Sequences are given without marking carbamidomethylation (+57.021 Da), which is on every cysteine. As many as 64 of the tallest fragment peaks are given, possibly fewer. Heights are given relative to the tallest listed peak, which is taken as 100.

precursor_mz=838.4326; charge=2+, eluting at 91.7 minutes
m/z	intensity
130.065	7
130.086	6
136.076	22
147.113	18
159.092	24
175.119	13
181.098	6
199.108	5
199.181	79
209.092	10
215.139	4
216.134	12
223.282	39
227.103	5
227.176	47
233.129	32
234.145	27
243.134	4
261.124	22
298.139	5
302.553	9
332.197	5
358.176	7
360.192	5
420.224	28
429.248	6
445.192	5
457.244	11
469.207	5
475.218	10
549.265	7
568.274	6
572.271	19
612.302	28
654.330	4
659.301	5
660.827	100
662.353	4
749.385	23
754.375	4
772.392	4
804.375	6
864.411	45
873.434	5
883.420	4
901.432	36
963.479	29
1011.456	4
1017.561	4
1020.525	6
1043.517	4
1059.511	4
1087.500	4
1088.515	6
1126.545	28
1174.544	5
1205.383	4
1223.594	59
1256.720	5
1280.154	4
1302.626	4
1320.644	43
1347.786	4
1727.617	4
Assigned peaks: 147.113: y1+ +K, 234.145: y2+ +S, 420.224: y3+ +W, 549.265: y4+ +E, 662.353: y5+ +L, 749.385: y6+ +S, 864.411: y7+ +D, 963.479: y8+ +V, 1126.545: y9+ +Y, 1223.594: y10+ +P, 612.302: y10++, 1320.644: y11+ +P, 660.827: y11++, 227.176: b2+ +LL, 130.086: y1-NH3+, 216.134: y2-H2O+, 1302.626: y11-H2O+, 199.181: a2+, 199.108: internal EP-CO, 209.092: internal EP-H2O, 215.139: internal LE-CO, 227.103: internal EP, 233.129: internal PY-CO, 243.134: internal LE, 261.124: internal PY, 358.176: internal PPY, 360.192: internal PYV, 445.192: internal DSLE, 457.244: internal PPYV, 475.218: internal PYVD, 572.271: internal PPYVD, 659.301: internal PPYVDS, 136.076: immonium Y, 159.092: immonium W
Sequence: LLEPPYVDSLEWSK
Est. probability: 99%
Mods: none; Formula: C79H118N16O24; Error: +0.1 ppm; Intensity explained: 78%; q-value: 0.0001; Species: Cajanus cajan; Observed mass: 1674.851 Da

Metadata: The sample was prepared from Cajanus cajan. Sample details: material: leaf. The sample was digested using trypsin. Mass spectrometer: Q Exactive HF.